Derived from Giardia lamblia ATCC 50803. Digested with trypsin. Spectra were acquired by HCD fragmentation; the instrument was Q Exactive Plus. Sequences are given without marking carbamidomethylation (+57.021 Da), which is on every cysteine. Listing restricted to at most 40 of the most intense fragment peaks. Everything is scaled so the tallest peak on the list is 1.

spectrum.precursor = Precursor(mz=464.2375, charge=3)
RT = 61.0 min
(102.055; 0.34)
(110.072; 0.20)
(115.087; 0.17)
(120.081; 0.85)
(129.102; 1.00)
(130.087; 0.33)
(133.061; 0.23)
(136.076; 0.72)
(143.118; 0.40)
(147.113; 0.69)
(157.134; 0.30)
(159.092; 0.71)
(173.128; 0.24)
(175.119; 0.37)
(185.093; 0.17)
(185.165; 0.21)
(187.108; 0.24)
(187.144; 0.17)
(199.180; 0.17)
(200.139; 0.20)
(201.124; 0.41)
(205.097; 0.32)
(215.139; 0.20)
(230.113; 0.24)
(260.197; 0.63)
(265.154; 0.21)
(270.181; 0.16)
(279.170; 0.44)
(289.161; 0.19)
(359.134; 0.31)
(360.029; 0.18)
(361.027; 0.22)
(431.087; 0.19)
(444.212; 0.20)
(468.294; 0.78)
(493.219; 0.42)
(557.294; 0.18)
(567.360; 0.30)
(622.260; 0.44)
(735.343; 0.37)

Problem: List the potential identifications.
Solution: TQVDIVLECTGR
Conf.: 99%
Other candidates: n/a

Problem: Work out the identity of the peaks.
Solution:
- 175.12: y1
- 493.22: y4
- 622.26: y5
- 735.34: y6
- 230.11: b2
- 444.21: b4
- 557.29: b5
- 102.06: imm(E)

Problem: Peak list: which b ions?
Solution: b2, b4 and b5.